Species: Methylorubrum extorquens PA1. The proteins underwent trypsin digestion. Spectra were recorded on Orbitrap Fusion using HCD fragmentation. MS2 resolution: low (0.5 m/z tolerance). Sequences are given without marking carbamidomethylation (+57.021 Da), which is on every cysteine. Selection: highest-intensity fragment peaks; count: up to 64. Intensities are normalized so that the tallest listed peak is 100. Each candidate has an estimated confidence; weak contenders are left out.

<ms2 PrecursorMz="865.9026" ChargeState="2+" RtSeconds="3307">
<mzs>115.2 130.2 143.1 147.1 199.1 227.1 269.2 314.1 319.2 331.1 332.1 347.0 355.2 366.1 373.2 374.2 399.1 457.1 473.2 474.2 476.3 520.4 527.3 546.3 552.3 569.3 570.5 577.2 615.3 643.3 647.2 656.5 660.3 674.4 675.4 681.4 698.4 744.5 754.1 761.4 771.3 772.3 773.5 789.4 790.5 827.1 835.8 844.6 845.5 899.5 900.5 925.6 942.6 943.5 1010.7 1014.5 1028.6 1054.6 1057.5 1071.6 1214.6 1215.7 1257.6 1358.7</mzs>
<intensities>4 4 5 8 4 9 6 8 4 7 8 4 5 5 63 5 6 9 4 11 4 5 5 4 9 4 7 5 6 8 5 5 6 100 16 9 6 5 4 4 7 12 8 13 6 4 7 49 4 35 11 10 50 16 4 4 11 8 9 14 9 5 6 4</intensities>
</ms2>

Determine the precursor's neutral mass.
M = (m/z − 1.00728) × 2 = 1729.791 Da.

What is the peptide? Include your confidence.
AAGNCWEPK[+43.0058]PGFPEK
Chance of being right: 0.90
Lower-ranked matches: none

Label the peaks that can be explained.
674.4: y6, 373.2: y3, 942.6: y8, 943.5: y8 iso1, 675.4: y6 iso1, 1071.6: y9, 789.4: b7, 772.3: b7-NH3, 474.2: b5, 1057.5: b9, 457.1: b5-NH3, 314.1: b4, 147.1: y1, 643.3: b6-NH3, 1054.6: y9-NH3, 771.3: b7-H2O, 1257.6: y10, 660.3: b6, 790.5: b7 iso1, 143.1: b2, 520.4: y4, 374.2: y3 iso1, 527.3: y9-H2O^2+, 577.2: y5, 355.2: y3-H2O, 115.2: a2, 1358.7: b12, 761.4: a7, 130.2: y1-NH3

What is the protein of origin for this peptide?
Methanol dehydrogenase [cytochrome c] subunit 2 (mxaI, A0A2N9AL61), residues 30 to 44; it is shared, with other genes numbering 1.

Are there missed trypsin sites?
None present.

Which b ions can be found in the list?
b2, b4, b5, b6, b7, b9 and b12.